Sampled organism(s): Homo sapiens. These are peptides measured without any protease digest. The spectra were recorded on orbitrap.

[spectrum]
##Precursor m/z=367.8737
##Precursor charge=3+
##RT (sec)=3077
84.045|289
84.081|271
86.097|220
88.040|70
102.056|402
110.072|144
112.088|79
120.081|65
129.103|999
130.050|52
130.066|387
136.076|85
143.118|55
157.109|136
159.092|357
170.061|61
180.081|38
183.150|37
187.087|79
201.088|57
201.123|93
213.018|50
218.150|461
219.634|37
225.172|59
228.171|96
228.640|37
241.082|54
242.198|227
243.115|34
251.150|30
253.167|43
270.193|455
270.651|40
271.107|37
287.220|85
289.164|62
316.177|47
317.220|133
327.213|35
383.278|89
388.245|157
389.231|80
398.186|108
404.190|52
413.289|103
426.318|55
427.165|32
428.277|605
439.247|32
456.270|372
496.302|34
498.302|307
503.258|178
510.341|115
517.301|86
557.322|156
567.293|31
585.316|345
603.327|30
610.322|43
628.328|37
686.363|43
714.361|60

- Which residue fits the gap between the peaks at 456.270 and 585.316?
  A difference of 129.046 is observed; it matches glutamate (E), residue mass 129.043.

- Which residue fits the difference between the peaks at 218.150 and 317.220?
  The residue matching the gap of 99.070 is valine (V), residue mass 99.068.

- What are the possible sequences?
  - RLWEEAVKA | 99%

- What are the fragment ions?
  - Imm-E-H2O, 84.045
- Imm-K-NH3, 84.081
- Imm-L/I, 86.097
- Imm-E, 102.056
- Imm-R-NH3, 112.088
- Imm-W, 159.092
- y(2)-NH3, 201.123
- y(2), 218.150
- b(3)-H2O²⁺, 219.634
- b(3)²⁺, 228.640
- a(2), 242.198
- b(2)-NH3, 253.167
- b(2), 270.193
- y(3), 317.220
- a(3), 428.277
- b(3)-NH3, 439.247
- b(3), 456.270
- y(5), 517.301
- a(4), 557.322
- b(4), 585.316
- y(6)-H2O, 628.328
- a(5), 686.363
- b(5), 714.361